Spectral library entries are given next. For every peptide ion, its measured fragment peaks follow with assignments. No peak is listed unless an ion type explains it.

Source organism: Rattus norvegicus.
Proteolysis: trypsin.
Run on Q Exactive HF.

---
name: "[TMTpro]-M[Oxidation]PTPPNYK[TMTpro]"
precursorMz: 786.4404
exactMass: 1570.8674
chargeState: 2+
mz_values: [305.215, 309.156, 451.320, 452.250, 461.770, 586.352, 614.384, 622.358, 650.351, 728.427, 825.479, 894.501, 905.508, 922.532, 1023.583, 1057.565, 1102.618, 1120.634]
intensity_values: [23, 4, 25, 53, 13, 36, 17, 7, 22, 18, 42, 4, 8, 100, 8, 6, 6, 54]
ion: ["tag ion", "internal-PPN", "y1", "b1", "y5^2+", "b3-CH4SO", "y2", "a3", "b3", "y3", "y4", "b6-CH4SO", "y5-NH3", "y5", "y6", "b7-CH4SO", "y7-H2O", "y7"]
Conf.: 99%

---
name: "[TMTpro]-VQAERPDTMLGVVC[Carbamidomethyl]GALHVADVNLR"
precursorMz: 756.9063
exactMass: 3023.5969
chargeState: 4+
mz_values: [110.071, 175.119, 209.139, 218.059, 237.134, 251.150, 289.096, 305.214, 317.128, 404.283, 501.314, 532.342, 616.341, 687.379, 786.447, 888.522, 906.480, 923.506, 1036.590, 1100.602, 1107.628, 1164.649, 1201.651, 1324.679, 1332.691, 1417.774, 1423.748, 1445.775, 1502.796, 1579.837, 1601.864, 1700.933, 1832.972, 1860.963, 1917.985, 1961.027, 1989.022, 2102.106, 2211.173, 2239.168, 2338.234, 2409.271, 2524.298, 2737.410, 3024.605]
intensity_values: [64, 9, 7, 4, 6, 5, 7, 3, 3, 5, 29, 3, 11, 63, 48, 6, 3, 73, 16, 18, 5, 14, 5, 19, 19, 3, 10, 15, 100, 5, 95, 50, 4, 14, 41, 14, 69, 31, 7, 17, 7, 3, 15, 4, 99]
ion: ["Imm-H", "y1", "internal-HV-CO", "internal-C[Carbamidomethyl]G", "internal-HV", "internal-LH", "internal-C[Carbamidomethyl]GA", "tag ion", "internal-VC[Carbamidomethyl]G", "b1", "y4", "b2", "y5", "y6", "y7", "b5", "y8-NH3", "y8", "y9", "b7", "y10", "y11", "b8", "y12", "b9", "a10", "y13", "b10", "b11", "y15", "b12", "b13", "a14", "b14", "b15", "a16", "b16", "b17", "a18", "b18", "b19", "b20", "b21", "b23", "precursor"]
Conf.: 99%

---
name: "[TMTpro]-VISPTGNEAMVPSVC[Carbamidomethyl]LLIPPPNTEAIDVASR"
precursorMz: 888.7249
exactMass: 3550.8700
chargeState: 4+
mz_values: [167.081, 185.092, 244.093, 246.127, 266.150, 274.122, 284.160, 301.114, 370.172, 387.206, 404.283, 432.256, 444.191, 499.215, 500.291, 517.367, 547.284, 557.275, 570.252, 586.388, 586.797, 604.399, 670.360, 731.404, 784.490, 802.500, 841.511, 859.521, 860.447, 956.539, 961.495, 973.564, 1075.537, 1085.581, 1102.607, 1156.620, 1172.590, 1173.647, 1251.624, 1269.644, 1287.659, 1304.684, 1349.675, 1366.697, 1386.729, 1403.753, 1479.781]
intensity_values: [1, 1, 2, 1, 4, 3, 2, 1, 3, 5, 5, 6, 6, 2, 1, 11, 2, 6, 2, 5, 2, 20, 10, 4, 2, 8, 3, 7, 2, 2, 3, 6, 2, 4, 32, 7, 8, 12, 2, 38, 3, 9, 3, 100, 3, 18, 4]
ion: ["internal-SP-H2O", "internal-SP", "internal-NE", "internal-C[Carbamidomethyl]L-CO", "internal-VPS-H2O", "internal-C[Carbamidomethyl]L", "internal-VPS", "internal-GNE", "internal-PTGN", "internal-C[Carbamidomethyl]LL", "b1", "y4", "internal-PSVC[Carbamidomethyl]", "internal-PTGNE", "internal-C[Carbamidomethyl]LLI", "b2", "y5", "internal-PSVC[Carbamidomethyl]L", "internal-PTGNEA", "b3-H2O", "y11^2+", "b3", "internal-PSVC[Carbamidomethyl]LL", "y7", "b5-H2O", "b5", "b6-H2O", "b6", "y8", "b7-NH3", "y9", "b7", "y10", "b8-NH3", "b8", "b9-NH3", "y11", "b9", "y12-H2O", "y12", "b10-NH3", "b10", "y13-NH3", "y13", "b11-NH3", "b11", "y14"]
Conf.: 99%

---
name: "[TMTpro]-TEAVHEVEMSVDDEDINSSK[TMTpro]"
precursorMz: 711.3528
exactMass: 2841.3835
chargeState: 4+
mz_values: [110.071, 202.082, 231.061, 245.077, 305.214, 360.104, 451.320, 475.131, 535.304, 538.352, 606.341, 625.384, 677.415, 705.411, 721.418, 722.400, 739.428, 814.474, 842.469, 943.517, 971.512, 1042.585, 1070.580, 1171.627, 1199.623, 1330.664, 1399.685, 1417.696, 1498.755, 1631.790, 1728.808, 1746.817, 1875.856, 1972.877, 1990.887]
intensity_values: [27, 4, 6, 7, 10, 7, 40, 6, 5, 35, 12, 30, 4, 39, 6, 16, 33, 6, 36, 9, 75, 7, 45, 7, 100, 35, 71, 26, 15, 20, 4, 21, 5, 7, 35]
ion: ["Imm-H", "internal-NS", "internal-DD", "internal-DE", "tag ion", "internal-DDE", "y1", "internal-DDED", "b2", "y2", "b3", "y3", "a4", "b4", "y4-H2O", "y4-NH3", "y4", "a5", "b5", "a6", "b6", "a7", "b7", "a8", "b8", "b9", "b10-H2O", "b10", "b11-H2O", "b12", "b13-H2O", "b13", "b14", "b15-H2O", "b15"]
Conf.: 99%